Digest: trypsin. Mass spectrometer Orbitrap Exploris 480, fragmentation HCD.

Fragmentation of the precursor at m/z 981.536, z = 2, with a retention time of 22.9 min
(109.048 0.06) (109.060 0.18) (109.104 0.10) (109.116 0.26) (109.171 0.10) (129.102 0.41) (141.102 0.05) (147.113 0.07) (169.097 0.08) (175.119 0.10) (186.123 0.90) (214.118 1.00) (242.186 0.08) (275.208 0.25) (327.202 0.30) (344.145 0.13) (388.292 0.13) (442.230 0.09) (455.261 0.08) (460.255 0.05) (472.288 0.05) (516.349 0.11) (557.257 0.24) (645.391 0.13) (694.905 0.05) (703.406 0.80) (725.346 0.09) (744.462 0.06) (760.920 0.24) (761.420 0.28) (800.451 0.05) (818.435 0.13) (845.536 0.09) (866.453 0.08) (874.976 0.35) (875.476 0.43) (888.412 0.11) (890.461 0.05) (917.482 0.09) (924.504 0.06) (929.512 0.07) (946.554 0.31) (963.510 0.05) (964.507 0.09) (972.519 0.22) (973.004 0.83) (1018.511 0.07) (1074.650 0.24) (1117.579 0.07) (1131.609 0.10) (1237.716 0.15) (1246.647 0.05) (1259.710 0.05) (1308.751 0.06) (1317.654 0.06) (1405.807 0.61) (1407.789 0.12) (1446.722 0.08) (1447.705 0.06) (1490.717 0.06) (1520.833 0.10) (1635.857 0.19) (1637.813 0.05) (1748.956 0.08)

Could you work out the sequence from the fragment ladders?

Precursor neutral mass is 1961.057 Da (m/z 981.536, charge state 2+).

y series read C-terminus first; origin at water plus a proton (19.018):
y1 147.113: +128.095 = K
y2 275.208: +128.095 = K
y3 388.292: +113.084 = L/I
y4 516.349: +128.057 = Q
y5 645.391: +129.042 = E
y6 744.462: +99.071 = V
y8 946.554: +202.092 = possibly A + M, or C + V, or T + T
y9 1074.650: +128.096 = K
y10 1237.716: +163.066 = Y
y11 1308.751: +71.035 = A
y12 1405.807: +97.056 = P
y13 1520.833: +115.026 = D
y14 1635.857: +115.024 = D
y15 1748.956: +113.099 = L/I
MH+ minus the last y ion: 213.11 = possibly G + R, or N + V

The b-ion series, read from the N-terminus, with a start of 1.007 (one proton):
b2 214.118: +213.111 = possibly G + R, or N + V
b3 327.202: +113.084 = L/I
b4 442.230: +115.028 = D
b5 557.257: +115.027 = D
b7 725.346: +168.089 = possibly A + P
b8 888.412: +163.066 = Y
b? 1446.722: +558.310 = a gap, not read here

The steps fix [213.111]LDDPAYK[202.092]VEQLKK, where a mass stands for residues that they leave open. Any L could be I.

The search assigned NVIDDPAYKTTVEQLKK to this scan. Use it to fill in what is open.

The gap of 213.111 is NV, calculated 213.111.
The gap of 202.092 is TT, calculated 202.095.
The peptide's calculated mass is 1961.047 Da.

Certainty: 0.99
Peak labels:
b2: 214.118
a2: 186.123
y12 2+: 703.406
y12: 1405.807
y15 2+ iso1: 875.476
y1-H2O: 129.102
y15 2+: 874.976
y8: 946.554
b3: 327.202
y13 2+ iso1: 761.420
y2: 275.208
y9: 1074.650
y13 2+: 760.920
b5: 557.257
precursor-H2O 2+: 972.519
y14: 1635.857
y10: 1237.716
IDD internal: 344.145
y5: 645.391
y14 2+: 818.435
y3: 388.292
y4: 516.349
b8: 888.412
y13: 1520.833
b7: 725.346
b4: 442.230
LK internal: 242.186
PA internal: 169.097
y15: 1748.956
y15-NH3 2+: 866.453
b13: 1446.722
y1: 147.113
y11: 1308.751
y16 2+: 924.504
y6: 744.462
PA-CO internal: 141.102
PAYK internal: 460.255